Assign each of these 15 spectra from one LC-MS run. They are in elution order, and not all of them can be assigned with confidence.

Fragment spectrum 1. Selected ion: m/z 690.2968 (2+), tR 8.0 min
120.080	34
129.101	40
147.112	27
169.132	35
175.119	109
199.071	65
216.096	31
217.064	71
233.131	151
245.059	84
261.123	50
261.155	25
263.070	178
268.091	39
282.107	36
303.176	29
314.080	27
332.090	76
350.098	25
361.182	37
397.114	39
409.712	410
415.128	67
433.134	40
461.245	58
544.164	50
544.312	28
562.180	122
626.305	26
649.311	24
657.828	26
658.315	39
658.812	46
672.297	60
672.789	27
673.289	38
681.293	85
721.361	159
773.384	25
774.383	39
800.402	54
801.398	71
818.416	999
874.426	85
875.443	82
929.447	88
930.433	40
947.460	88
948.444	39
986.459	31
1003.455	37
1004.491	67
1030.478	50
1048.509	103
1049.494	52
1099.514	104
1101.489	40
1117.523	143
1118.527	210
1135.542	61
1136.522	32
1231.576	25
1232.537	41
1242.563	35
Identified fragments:
- 818.416: y7
- 409.712: y7++
- 263.070: b2
- 721.361: y6
- 1117.523: y10
- 562.180: b5
- 175.119: y1
- 1099.514: y10-H2O
- 1048.509: y9
- 947.460: y8
- 929.447: y8-H2O
- 681.293: parent-H2O++
- 245.059: b2-H2O
- 332.090: b3
- 801.398: y7-NH3
- 415.128: b4-H2O
- 199.071: b2-CH4SO
- 461.245: y4
- 800.402: y7-H2O
- 261.123: int(PY)
- 544.164: b5-H2O
- 1030.478: y9-H2O
- 1232.537: y11
- 930.433: y8-NH3
- 433.134: b4
- 268.091: b3-CH4SO
- 361.182: y6++
- 216.096: int(SQ)
- 314.080: b3-H2O
ID: M(ox)DS(-h2o)TEPPYSQAR, moderate; alternatively M(ox)DST(-h2o)EPPYSQAR, very low
Same sequence; the site is what is uncertain.
Source protein: Elongation factor 1-alpha (F2P81_023080, A0A6A4RWJ6)

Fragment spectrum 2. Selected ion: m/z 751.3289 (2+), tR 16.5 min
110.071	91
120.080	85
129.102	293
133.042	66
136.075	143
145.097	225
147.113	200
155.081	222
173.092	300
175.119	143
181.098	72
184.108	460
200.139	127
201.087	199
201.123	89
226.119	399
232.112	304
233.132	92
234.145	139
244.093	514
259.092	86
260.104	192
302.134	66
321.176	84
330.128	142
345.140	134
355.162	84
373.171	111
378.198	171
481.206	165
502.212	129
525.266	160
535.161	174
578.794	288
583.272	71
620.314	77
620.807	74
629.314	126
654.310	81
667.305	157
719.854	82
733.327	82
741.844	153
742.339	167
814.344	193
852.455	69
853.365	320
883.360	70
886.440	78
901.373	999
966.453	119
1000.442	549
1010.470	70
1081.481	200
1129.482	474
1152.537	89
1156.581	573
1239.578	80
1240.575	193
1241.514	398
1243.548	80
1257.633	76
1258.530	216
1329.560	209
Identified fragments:
- 901.373: y8
- 1000.442: y9
- 1129.482: y10
- 226.119: b3-H2O
- 173.092: b2
- 129.102: y1-H2O
- 145.097: a2
- 155.081: b2-H2O
- 1258.530: y11
- 1329.560: y12
- 147.113: y1
- 201.087: int(AE)
- 814.344: y7
- 378.198: y4
- 525.266: y5
- 330.128: int(AEE)
- 234.145: y2
- 502.212: b5
- 373.171: b4
- 259.092: int(EE)
- 120.080: immonium F
- 321.176: y3
- 355.162: b4-H2O
- 654.310: y6
- 583.272: b6-H2O
- 883.360: y8-H2O
- 133.042: immonium C(cam)
- 302.134: int(TAE)
ID: ATAEEVSC(cam)EFGSSK, very high
Modifications: carbamidomethylation on C8
Error: +2.0 ppm
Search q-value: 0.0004

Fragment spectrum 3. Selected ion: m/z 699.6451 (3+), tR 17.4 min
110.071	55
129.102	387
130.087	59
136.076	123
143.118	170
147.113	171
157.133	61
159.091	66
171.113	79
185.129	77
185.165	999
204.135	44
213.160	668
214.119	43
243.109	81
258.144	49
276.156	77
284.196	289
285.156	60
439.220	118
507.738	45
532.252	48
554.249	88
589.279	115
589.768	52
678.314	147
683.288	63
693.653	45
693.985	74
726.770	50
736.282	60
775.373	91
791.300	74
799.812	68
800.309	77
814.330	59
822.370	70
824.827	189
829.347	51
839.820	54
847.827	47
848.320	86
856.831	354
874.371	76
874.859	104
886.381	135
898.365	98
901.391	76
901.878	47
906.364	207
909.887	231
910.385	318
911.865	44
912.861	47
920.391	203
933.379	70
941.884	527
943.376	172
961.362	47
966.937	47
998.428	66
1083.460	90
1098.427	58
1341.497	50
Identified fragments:
- 185.165: a2
- 213.160: b2
- 941.884: y15++
- 129.102: y1-H2O
- 856.831: y13++
- 910.385: b15++
- 284.196: b3
- 909.887: y15-CH4SO++
- 906.364: y14++
- 824.827: y13-CH4SO++
- 147.113: y1
- 143.118: int(AV-CO)
- 136.076: immonium Y
- 439.220: y3
- 554.249: y4
- 848.320: y13-NH3++
- 243.109: int(NQ)
- 171.113: int(AV)
- 276.156: y2
- 800.309: y12++ M+1
- 185.129: int(LA)
- 874.371: y14-CH4SO++
- 791.300: y12-NH3++
- 799.812: y12++
- 998.428: y16++
- 683.288: y5
- 157.133: int(LA-CO)
- 285.156: int(AVN)
- 814.330: y6
- 130.087: y1-NH3
- 1098.427: y8
- 110.071: immonium H
- 1341.497: y10
- 726.770: y11-H2O++
- 258.144: y2-H2O
- 901.878: b15-NH3++
- 961.362: y7
- 847.827: y13-H2O++
- 214.119: int(VN)
ID: VLAVNQENEHM(ox)MEDYEK selected as M+2, high; alternatively VLAVNQENEHMM(ox)EDYEK selected as M+2, very low
Same sequence; the site is what is uncertain.
Modifications: oxidation on M11
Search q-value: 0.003

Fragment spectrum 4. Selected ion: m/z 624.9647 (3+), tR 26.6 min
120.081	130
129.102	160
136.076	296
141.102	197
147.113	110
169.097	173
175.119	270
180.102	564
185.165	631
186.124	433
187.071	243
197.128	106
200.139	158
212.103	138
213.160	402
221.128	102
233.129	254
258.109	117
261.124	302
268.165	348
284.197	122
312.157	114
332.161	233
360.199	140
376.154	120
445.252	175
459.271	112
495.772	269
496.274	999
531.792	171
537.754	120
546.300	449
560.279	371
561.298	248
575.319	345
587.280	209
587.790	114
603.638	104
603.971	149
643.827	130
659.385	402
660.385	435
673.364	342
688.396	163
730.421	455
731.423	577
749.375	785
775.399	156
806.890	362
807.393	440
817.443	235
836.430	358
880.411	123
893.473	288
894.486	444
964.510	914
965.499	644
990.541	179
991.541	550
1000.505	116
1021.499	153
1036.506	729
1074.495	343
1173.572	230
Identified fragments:
- 749.375: y13++
- 807.393: y14++ M+1
- 806.890: y14++
- 1074.495: y9
- 261.124: b2
- 136.076: immonium Y
- 175.119: y1
- 233.129: a2
- 1173.572: y10
- 587.280: y10++
- 603.971: parent-CH4SO+++ M+1
- 643.827: y11++
- 880.411: y15++
- 376.154: b3
- 537.754: y9++
- 312.157: y5++
- 197.128: b2-CH4SO
- 603.638: parent-CH4SO+++
ID: IM(ox)DPNIVGAEH(cam)YDVAR, very low; alternatively IM(ox)DPNIVGAE(cam)HYDVAR, very low
Same sequence; the site is what is uncertain.

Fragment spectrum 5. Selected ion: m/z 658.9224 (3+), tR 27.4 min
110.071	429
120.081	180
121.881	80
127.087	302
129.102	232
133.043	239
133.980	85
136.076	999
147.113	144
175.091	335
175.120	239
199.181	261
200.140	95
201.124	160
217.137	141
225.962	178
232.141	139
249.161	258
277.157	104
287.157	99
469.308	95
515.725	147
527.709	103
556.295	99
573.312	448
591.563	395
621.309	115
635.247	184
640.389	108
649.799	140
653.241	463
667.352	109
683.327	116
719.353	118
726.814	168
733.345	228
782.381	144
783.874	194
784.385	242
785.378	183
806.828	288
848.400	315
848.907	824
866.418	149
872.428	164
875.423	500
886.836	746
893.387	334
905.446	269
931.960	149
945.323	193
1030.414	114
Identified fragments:
- 886.836: y14++
- 653.241: parent-NH3+++
- 573.312: y5
- 110.071: immonium H
- 591.563: y14+++
- 175.091: a2
- 893.387: y7
- 806.828: y13++
- 133.043: immonium C(cam)
- 175.120: y1
- 733.345: y6
- 945.323: b8
- 635.247: y15+++
- 120.081: immonium F
- 726.814: y12++
- 515.725: y8++
- 287.157: y5++
- 556.295: y5-NH3
ID: AMC(cam)C(cam)ADLTHC(cam)C(cam)PPGFR with a sodium ion in place of a proton (+21.982 Da); the site is not settled, high

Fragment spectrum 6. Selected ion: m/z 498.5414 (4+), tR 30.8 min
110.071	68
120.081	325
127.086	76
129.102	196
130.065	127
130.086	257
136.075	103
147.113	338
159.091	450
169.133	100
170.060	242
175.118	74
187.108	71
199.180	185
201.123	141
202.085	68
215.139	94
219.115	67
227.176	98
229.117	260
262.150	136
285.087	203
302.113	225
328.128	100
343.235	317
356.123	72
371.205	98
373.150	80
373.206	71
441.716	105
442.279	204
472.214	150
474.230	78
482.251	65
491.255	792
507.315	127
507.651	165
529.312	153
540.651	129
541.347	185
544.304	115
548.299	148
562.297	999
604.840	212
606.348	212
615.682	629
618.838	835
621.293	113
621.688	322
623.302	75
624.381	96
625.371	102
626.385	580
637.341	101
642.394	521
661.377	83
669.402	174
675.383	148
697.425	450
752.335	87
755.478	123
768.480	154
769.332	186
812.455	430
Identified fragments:
- 562.297: b9++
- 618.838: b10++
- 615.682: b15+++
- 642.394: y5
- 147.113: y1
- 130.086: y1-NH3
- 129.102: y1-H2O
- 507.651: y13+++ M+1
- 529.312: y4
- 472.214: b3
- 675.383: b11++
- 507.315: y13+++
- 755.478: y6
- 625.371: y5-NH3
- 371.205: b5++
- 624.381: y5-H2O
- 187.108: y3++
- 373.206: y3
ID: (cam)-REELRPVGELILRPEK, moderate

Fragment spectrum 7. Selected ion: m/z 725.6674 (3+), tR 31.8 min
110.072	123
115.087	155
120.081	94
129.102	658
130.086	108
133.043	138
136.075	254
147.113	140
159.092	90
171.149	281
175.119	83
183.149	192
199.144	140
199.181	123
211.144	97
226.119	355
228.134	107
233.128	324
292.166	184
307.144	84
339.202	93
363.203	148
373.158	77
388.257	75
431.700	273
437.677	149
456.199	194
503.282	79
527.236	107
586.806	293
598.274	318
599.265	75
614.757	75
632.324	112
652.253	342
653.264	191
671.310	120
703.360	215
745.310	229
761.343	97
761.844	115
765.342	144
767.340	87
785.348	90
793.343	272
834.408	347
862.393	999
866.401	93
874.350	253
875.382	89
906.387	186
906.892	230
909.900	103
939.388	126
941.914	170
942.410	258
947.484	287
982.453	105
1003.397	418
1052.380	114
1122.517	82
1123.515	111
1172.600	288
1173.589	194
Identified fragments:
- 129.102: y1-H2O
- 1003.397: b9
- 834.408: y7
- 598.274: b6
- 586.806: y10++
- 1172.600: y10
- 947.484: y8
- 942.410: b17-NH3++
- 874.350: b8
- 745.310: b7
- 703.360: y6
- 456.199: b4
- 941.914: b17-H2O++
- 437.677: b8++
- 147.113: y1
- 110.072: immonium H
- 632.324: y5
- 130.086: y1-NH3
- 527.236: b5
- 120.081: immonium F
- 339.202: int(PQL)
- 503.282: y4
- 373.158: b7++
- 614.757: b11++
- 388.257: y3
ID: GGH(cam)FAAM(ox)EEPQLMAEDIQK, low; alternatively (cam)-GGHFAAM(ox)EEPQLMAEDIQK, very low
Same sequence; the site is what is uncertain.

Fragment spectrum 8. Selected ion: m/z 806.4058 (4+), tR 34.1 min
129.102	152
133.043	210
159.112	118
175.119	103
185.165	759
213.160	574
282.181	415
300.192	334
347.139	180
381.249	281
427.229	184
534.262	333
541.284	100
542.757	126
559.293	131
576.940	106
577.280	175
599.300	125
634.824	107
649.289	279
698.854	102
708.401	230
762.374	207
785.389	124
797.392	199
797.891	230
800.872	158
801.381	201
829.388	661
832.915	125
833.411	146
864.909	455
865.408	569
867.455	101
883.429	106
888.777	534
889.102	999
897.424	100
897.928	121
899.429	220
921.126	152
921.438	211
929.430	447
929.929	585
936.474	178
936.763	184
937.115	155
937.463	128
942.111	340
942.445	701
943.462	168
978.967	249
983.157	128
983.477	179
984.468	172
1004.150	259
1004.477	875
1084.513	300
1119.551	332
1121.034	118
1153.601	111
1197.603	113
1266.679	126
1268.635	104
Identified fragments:
- 1004.477: y29+++ M+1
- 185.165: a2
- 942.445: y27+++ M+1
- 829.388: y16++
- 929.929: y18++ M+1
- 213.160: b2
- 865.408: y17++ M+1
- 888.777: y26+++
- 864.909: y17++
- 929.430: y18++
- 282.181: b3-H2O
- 942.111: y27+++
- 300.192: b3
- 534.262: y5
- 1119.551: y22++
- 1084.513: y10
- 381.249: b4-H2O
- 649.289: y6
- 1004.150: y29+++
- 978.967: y19++
- 797.891: y16-CH4SO++ M+1
- 899.429: y8
- 133.043: immonium C(cam)
- 762.374: y7
- 801.381: y15++ M+1
- 797.392: y16-CH4SO++
- 427.229: int(PSNK)
- 347.139: int(SVC(cam))
- 577.280: y17+++ M+1
- 800.872: y15++
- 559.293: b5
- 542.757: y10++
- 1266.679: b12
- 599.300: y11++
- 897.928: y18-CH4SO++ M+1
- 1197.603: y11
- 1153.601: b11
- 634.824: y12++
- 576.940: y17+++
- 1268.635: y12
- 175.119: y1
- 698.854: y13++
- 541.284: b5-H2O
- 897.424: y18-CH4SO++
ID: VLSVC(cam)PSNKPAIVEAGGM(ox)QALGQHLN(deam)GSSQR, very high
Modifications: carbamidomethylation on C5, oxidation on M18 and deamidation on N26
Error: +0.6 ppm
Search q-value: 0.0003

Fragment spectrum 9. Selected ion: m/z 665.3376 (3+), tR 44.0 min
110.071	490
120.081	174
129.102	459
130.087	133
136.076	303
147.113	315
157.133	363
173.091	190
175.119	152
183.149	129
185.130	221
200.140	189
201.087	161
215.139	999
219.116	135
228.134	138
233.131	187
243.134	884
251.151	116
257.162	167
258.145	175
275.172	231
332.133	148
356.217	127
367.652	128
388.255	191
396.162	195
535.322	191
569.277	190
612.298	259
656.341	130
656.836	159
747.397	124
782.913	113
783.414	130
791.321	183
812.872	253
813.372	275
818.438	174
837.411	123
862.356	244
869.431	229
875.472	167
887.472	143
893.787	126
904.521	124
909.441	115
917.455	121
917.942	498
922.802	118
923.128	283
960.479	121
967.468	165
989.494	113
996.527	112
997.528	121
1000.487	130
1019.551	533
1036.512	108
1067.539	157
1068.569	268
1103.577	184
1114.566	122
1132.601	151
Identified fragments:
- 1019.551: y9
- 129.102: y1-H2O
- 147.113: y1
- 862.356: b8
- 275.172: y2
- 535.322: y4
- 388.255: y3
- 791.321: b7
- 258.145: y2-NH3
- 120.081: immonium F
- 257.162: y2-H2O
- 130.087: y1-NH3
- 904.521: y8
ID: LC(cam)QNM(ox)AGALN(deam)GAQIFIQK, high
Modifications: carbamidomethylation on C2, oxidation on M5 and deamidation on N10
Error: +7.4 ppm

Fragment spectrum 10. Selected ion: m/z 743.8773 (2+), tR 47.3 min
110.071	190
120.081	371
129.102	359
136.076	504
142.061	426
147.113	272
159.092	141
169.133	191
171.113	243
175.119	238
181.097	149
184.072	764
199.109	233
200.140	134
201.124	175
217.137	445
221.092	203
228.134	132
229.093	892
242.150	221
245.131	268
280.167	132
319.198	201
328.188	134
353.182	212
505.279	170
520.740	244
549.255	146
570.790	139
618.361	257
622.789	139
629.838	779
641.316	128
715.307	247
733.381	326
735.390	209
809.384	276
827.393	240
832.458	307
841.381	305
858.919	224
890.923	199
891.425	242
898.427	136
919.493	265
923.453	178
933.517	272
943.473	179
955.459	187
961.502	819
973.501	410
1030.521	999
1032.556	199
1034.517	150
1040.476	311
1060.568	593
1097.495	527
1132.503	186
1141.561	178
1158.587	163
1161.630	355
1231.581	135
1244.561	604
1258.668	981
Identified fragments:
- 1030.521: y10
- 973.501: y9
- 120.081: immonium F
- 129.102: y1-H2O
- 147.113: y1
- 1141.561: y11-NH3
- 1158.587: y11
- 570.790: y11-H2O++
- 328.188: b3
ID: VDIQGPEFDIAGPK selected as M+1, low; alternatively VDIQ(deam)GPEFDIAGPK, very low
The extra dalton could be deamidation or an isotope peak.

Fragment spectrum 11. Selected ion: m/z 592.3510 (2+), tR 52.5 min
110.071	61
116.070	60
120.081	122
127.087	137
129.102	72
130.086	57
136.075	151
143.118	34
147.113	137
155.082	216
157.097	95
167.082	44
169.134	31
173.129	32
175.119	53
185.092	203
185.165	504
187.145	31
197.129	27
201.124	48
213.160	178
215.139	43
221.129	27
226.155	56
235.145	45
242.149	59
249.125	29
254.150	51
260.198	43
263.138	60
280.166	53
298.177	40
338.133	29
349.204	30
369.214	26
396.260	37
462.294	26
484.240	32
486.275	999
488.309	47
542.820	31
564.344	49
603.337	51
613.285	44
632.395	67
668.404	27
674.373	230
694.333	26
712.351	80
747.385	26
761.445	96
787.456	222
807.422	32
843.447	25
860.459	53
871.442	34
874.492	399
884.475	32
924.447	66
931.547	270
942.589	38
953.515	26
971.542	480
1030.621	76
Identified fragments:
- 486.275: y9++
- 185.165: a2
- 971.542: y9
- 874.492: y8
- 674.373: y6
- 787.456: y7
- 185.092: int(PS)
- 213.160: b2
- 147.113: y1
- 157.097: int(PS-CO)
- 129.102: y1-H2O
- 130.086: y1-NH3
- 280.166: int(LPS-H2O)
- 603.337: y5
- 201.124: int(SI)
- 488.309: y4
- 613.285: int(PSIAN(deam)E)
- 167.082: int(PS-H2O)
- 260.198: y2
- 298.177: int(LPS)
- 484.240: int(PSIAN(deam))
- 173.129: int(SI-CO)
- 807.422: b8-H2O
- 542.820: y10++
- 369.214: int(PSIA)
ID: VLPSIAN(deam)EVLK, very high
Modifications: deamidation on N7
Error: +1.2 ppm
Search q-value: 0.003

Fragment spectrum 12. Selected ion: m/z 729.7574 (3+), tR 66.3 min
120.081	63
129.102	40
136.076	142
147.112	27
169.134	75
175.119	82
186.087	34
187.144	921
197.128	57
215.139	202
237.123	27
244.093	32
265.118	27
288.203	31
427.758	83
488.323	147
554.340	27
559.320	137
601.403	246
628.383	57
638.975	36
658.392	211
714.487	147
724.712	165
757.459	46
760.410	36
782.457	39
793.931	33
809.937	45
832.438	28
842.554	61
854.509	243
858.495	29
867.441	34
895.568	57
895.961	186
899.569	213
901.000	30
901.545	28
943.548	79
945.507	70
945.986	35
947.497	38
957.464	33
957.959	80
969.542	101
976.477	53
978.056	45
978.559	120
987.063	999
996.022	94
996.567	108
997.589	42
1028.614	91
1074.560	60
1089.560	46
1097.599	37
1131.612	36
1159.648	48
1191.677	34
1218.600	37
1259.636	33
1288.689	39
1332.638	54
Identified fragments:
- 987.063: y18++
- 187.144: a2
- 601.403: y5
- 899.569: y8
- 215.139: b2
- 714.487: y6
- 488.323: y4
- 136.076: immonium Y
- 1028.614: y9
- 175.119: y1
- 943.548: y17++
- 842.554: y7
- 628.383: b6
- 197.128: b2-H2O
- 1159.648: b11
- 978.056: y18-H2O++
- 782.457: b8
- 1288.689: b12
- 1191.677: y10
- 186.087: int(GQ)
- 793.931: b15++
- 288.203: y2
- 858.495: y15++
- 237.123: int(TY-CO)
- 265.118: int(TY)
ID: TISGLRPGITYEGQLISILR, very high
Modifications: none
Error: +3.7 ppm
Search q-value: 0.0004

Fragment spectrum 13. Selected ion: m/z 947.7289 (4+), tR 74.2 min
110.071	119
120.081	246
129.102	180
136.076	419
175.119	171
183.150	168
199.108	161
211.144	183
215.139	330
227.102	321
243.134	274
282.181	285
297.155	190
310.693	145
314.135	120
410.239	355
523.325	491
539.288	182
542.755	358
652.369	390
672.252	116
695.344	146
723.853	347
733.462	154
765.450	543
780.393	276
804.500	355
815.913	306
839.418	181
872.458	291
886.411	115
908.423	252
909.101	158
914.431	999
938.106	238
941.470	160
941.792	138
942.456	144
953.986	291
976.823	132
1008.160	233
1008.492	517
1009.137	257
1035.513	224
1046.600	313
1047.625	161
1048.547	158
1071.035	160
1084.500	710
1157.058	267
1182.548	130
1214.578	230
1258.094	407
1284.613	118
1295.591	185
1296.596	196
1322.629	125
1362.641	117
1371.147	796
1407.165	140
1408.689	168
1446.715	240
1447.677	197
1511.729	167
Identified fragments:
- 914.431: y25+++
- 1371.147: y25++
- 765.450: b8
- 1008.492: y28+++ M+1
- 523.325: int(PGAAIL)
- 136.076: immonium Y
- 1258.094: y23++
- 652.369: b7
- 410.239: int(PGAAI)
- 723.853: y13++
- 215.139: a2
- 227.102: int(EP)
- 815.913: y15++
- 953.986: y17++
- 872.458: y16++
- 282.181: int(PLA)
- 780.393: y14++
- 243.134: b2
- 1157.058: y21++
- 1446.715: y13
- 938.106: y26+++
- 1008.160: y28+++
- 1214.578: y22++
- 1035.513: y18++
- 297.155: int(PGAA)
- 211.144: int(LP)
- 539.288: b6
- 839.418: y6
- 175.119: y1
- 183.150: int(LP-CO)
- 1511.729: y28++
- 199.108: int(EP-CO)
- 1071.035: y19++
- 695.344: y12++
- 1322.629: y24++
- 314.135: int(PES)
- 110.071: immonium H
- 1362.641: y25-NH3++
ID: LEPGAAILPLAPESN(deam)GDAYYLAIGGGVAEHNWNHIR selected as M+1, high
Modifications: deamidation on N15

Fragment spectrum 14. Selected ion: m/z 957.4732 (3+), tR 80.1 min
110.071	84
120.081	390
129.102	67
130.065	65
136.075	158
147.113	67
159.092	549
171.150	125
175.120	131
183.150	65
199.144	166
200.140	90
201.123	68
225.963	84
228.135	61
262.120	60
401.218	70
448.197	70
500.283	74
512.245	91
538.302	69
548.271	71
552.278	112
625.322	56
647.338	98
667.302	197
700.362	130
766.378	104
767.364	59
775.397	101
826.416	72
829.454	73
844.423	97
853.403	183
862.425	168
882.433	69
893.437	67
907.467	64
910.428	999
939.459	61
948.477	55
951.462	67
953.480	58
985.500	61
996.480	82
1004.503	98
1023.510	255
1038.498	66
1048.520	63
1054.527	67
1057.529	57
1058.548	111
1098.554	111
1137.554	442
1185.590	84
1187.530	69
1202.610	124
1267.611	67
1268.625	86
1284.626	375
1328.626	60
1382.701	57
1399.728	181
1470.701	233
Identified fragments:
- 910.428: y8
- 159.092: immonium W
- 1137.554: y10
- 120.081: immonium F
- 1284.626: y11
- 1023.510: y9
- 1470.701: y12
- 667.302: y5
- 853.403: y7
- 1399.728: b14
- 862.425: b8
- 199.144: b2
- 175.120: y1
- 171.150: a2
- 552.278: y4
- 1098.554: b11-NH3
- 1058.548: b10
- 766.378: y6
- 775.397: b7
- 647.338: b6
- 1004.503: y18++
- 844.423: b8-H2O
- 200.140: int(NI-CO)
- 1268.625: b13-H2O
- 500.283: b5-H2O
- 448.197: int(WFN)
- 538.302: int(PVGGNI)
- 951.462: parent-NH3+++
- 1267.611: y11-NH3
- 228.135: int(NI)
- 262.120: int(FN)
- 1382.701: b14-NH3
ID: VVFTAEQSPVGGNIWFNIGSVDTFER selected as M+1, very high
Modifications: none
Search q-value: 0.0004
Source protein: RRM domain-containing protein (F2P81_000009, A0A6A4TFN9)

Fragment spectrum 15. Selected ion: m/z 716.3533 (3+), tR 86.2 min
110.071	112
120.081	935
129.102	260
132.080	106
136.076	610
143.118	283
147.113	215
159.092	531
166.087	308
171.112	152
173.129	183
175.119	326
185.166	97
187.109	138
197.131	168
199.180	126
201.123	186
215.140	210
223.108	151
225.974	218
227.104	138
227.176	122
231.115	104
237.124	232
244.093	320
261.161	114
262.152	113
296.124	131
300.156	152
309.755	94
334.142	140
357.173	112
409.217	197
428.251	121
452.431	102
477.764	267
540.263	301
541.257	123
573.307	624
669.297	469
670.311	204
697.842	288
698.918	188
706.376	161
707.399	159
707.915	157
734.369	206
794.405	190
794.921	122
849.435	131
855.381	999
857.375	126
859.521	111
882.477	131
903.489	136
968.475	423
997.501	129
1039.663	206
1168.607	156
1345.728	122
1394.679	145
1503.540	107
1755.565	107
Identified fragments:
- 855.381: y6
- 120.081: immonium F
- 136.076: immonium Y
- 159.092: immonium W
- 669.297: y5
- 968.475: y7
- 175.119: y1
- 540.263: y4
- 697.842: y11++
- 215.140: int(TL)
- 734.369: b7-H2O
- 409.217: y3
- 201.123: int(SL)
- 173.129: int(SL-CO)
- 223.108: a2
- 1394.679: y11
- 334.142: b3-H2O
- 187.109: int(SV)
- 227.104: int(PE)
- 849.435: b8
- 199.180: int(LL-CO)
- 227.176: int(LL)
- 262.152: y2
ID: YSTLTSVPESLLWEMFSR selected as M+1, very high
Modifications: none
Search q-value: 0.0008
Source protein: Putative BTB/POZ domain-containing protein KCTD8-like (F2P81_007704, A0A2U9C9G4)

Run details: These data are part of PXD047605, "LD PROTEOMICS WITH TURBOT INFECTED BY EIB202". Taxon: Scophthalmus maximus. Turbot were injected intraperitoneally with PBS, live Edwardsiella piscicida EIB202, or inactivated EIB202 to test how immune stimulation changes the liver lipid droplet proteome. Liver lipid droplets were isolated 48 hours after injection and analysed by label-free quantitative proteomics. Liver homogenised in sucrose buffer, lipid droplets purified by ultracentrifugation and washing, proteins extracted; 4D label-free LC-MS/MS on Q Exactive HF. Recorded for this sample: material: liver lipid droplets; time: 48 hours post-injection; treatment: PBS injection (control). Proteins were cut into peptides with trypsin. Instrument used: Q Exactive HF. Fragmentation used: HCD.